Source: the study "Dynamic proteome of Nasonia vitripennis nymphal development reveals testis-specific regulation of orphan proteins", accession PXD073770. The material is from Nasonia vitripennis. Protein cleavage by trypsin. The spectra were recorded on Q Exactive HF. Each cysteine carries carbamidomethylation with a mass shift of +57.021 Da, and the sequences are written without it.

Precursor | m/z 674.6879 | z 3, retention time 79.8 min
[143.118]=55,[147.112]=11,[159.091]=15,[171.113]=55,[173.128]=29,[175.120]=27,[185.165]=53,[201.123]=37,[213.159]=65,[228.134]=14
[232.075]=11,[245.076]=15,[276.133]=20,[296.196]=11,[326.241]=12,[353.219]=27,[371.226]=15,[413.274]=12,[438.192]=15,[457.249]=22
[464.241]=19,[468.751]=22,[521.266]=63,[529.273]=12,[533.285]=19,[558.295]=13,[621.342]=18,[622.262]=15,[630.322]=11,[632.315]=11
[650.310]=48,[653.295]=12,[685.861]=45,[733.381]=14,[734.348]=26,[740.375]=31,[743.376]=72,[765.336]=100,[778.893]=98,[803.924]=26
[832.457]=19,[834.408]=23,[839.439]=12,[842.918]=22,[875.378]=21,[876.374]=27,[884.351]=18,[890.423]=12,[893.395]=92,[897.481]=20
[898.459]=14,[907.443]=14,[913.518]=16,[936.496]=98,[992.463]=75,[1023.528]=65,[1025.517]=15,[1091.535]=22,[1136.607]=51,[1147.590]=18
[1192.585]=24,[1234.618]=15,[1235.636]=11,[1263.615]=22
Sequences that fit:
1. AVISLFQATVVQDEGSTTR: 99%
Theoretical neutral mass: 2021.0429 Da; Precursor error: -0.5 ppm; Intensity explained: 39%; From protein: Apolipophorins (100120378, A0A7M7G5E8); Position in protein: 138-156; Species: Nasonia vitripennis; Observed mass: 2021.042 Da
Peaks accounted for: 765.336 [y7], 893.395 [y8], 992.463 [y9], 521.266 [y5], 171.113 [b2], 143.118 [a2], 650.310 [y6], 876.374 [y8-NH3], 353.219 [b4-H2O], 175.120 [y1], 1192.585 [y11], 1263.615 [y12], 1091.535 [y10], 875.378 [y8-H2O], 464.241 [y4], 913.518 [b9-H2O], 371.226 [b4], 438.192 [y8-H2O(2+)], 413.274 [int VISL], 632.315 [y12(2+)]